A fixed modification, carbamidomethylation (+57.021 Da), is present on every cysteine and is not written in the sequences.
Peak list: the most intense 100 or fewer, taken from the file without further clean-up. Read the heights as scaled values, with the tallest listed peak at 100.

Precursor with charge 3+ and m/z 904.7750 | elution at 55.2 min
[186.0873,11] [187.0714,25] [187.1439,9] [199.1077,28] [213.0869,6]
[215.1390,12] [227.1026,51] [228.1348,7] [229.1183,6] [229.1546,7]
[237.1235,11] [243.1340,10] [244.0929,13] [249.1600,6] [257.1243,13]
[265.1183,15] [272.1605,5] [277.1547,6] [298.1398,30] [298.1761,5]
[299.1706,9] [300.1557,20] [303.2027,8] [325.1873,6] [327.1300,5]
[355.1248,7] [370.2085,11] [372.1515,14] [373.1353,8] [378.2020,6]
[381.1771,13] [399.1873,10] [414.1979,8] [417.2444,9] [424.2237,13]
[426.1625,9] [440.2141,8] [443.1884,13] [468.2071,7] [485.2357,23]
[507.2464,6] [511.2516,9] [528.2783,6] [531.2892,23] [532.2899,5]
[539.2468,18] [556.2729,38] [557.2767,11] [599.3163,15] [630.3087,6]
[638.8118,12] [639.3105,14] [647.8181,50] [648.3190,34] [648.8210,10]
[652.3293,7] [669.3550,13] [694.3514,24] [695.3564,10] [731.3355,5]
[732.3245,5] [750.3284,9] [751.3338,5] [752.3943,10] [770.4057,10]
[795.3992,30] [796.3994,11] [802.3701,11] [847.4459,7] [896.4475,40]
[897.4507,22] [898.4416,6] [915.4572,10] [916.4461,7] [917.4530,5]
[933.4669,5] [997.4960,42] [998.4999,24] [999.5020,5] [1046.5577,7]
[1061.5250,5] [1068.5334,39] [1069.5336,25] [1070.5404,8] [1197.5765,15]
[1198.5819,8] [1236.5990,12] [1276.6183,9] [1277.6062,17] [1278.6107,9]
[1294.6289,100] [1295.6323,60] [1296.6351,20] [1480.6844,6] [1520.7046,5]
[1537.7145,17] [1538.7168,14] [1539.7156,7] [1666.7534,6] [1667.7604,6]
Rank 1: DAINAAITYLEGGEPEATTTYNNGVK, probability 99%
Chemical formula: C117H182N30O44 | Monoisotopic mass: 2711.2926 Da | Bond coverage: 21 of 25 | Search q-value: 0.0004 | Taxon: Coprothermobacter proteolyticus
Fragment annotation:
303.2027	y3
417.2444	y4
531.2892	y5
694.3514	y6
795.3992	y7
896.4475	y8
997.4960	y9
1068.5334	y10
1197.5765	y11
1294.6289	y12
647.8181	y12²⁺
1480.6844	y14
1537.7145	y15
1666.7534	y16
187.0714	b2
300.1557	b3
414.1979	b4
485.2357	b5
556.2729	b6
669.3550	b7
770.4057	b8
933.4669	b9
1046.5577	b10
229.1546	y2-NH3
440.2141	y8-NH3²⁺
1276.6183	y12-H2O
1277.6062	y12-NH3
638.8118	y12-H2O²⁺
639.3105	y12-NH3²⁺
468.2071	b5-NH3
539.2468	b6-NH3
652.3293	b7-NH3
752.3943	b8-H2O
915.4572	b9-H2O
916.4461	b9-NH3
272.1605	a3
528.2783	a6
186.0873	internal NA
187.1439	internal IT-CO
199.1077	internal EP-CO
215.1390	internal IT
227.1026	internal EP
228.1348	internal IN
237.1235	internal TY-CO
243.1340	internal LE
244.0929	internal EGG
249.1600	internal YL-CO
257.1243	internal NAA
265.1183	internal TY
277.1547	internal YL
298.1398	internal PEA
299.1706	internal AIN
370.2085	internal AINA
373.1353	internal EGGE
378.2020	internal ITY
399.1873	internal PEAT
507.2464	internal TYLE
532.2899	y5 isotope
557.2767	b6 isotope
648.3190	y12²⁺ isotope
648.8210	y12²⁺ 2nd isotope
695.3564	y6 isotope
796.3994	y7 isotope
897.4507	y8 isotope
917.4530	b9-NH3 isotope
998.4999	y9 isotope
999.5020	y9 2nd isotope
1069.5336	y10 isotope
1070.5404	y10 2nd isotope
1198.5819	y11 isotope
1278.6107	y12-NH3 isotope
1295.6323	y12 isotope
1296.6351	y12 2nd isotope
1538.7168	y15 isotope
1539.7156	y15 2nd isotope
1667.7604	y16 isotope

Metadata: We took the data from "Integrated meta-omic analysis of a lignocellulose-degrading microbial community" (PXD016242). The protease used was trypsin. The instrument was Q Exactive, and the fragmentation method was HCD.